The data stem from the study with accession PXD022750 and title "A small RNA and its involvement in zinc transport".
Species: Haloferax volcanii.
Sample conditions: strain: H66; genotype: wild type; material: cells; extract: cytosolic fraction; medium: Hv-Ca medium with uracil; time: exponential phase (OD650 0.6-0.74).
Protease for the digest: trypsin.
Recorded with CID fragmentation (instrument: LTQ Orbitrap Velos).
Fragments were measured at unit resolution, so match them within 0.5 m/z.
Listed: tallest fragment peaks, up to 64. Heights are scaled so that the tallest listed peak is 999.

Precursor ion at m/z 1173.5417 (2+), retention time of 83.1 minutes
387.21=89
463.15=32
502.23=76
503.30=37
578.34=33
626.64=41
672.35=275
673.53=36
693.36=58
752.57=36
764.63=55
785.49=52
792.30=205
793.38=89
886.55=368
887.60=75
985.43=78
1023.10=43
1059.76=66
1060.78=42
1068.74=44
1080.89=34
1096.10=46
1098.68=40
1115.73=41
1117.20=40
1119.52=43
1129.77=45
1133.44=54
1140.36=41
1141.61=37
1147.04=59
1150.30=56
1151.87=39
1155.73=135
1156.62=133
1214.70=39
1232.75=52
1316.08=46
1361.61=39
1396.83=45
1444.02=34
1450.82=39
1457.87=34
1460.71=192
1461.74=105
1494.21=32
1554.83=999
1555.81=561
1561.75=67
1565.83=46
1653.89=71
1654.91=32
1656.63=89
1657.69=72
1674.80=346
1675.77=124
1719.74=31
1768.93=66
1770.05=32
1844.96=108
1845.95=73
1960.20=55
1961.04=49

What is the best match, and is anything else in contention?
{"DWFEDVPDEDLVTLGIDPDR": "very high, 99%"}

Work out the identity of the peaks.
387.21 = y3, 502.23 = y4, 672.35 = y6, 785.49 = y7, 886.55 = y8, 1098.68 = y10, 1457.87 = y13, 1554.83 = y14, 1653.89 = y15, 1768.93 = y16, 1023.10 = y18^2, 578.34 = b4, 693.36 = b5, 792.30 = b6, 1133.44 = b9, 1361.61 = b11, 1460.71 = b12, 1561.75 = b13, 1674.80 = b14, 1844.96 = b16, 673.53 = y6+i, 793.38 = b6+i, 887.60 = y8+i, 1461.74 = b12+i, 1555.81 = y14+i, 1654.91 = y15+i, 1675.77 = b14+i, 1770.05 = y16+i, 1845.95 = b16+i

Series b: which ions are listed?
b4, b5, b6, b9, b11, b12, b13, b14 and b16.

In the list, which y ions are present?
y3, y4, y6, y7, y8, y10, y13, y14, y15, y16 and y18.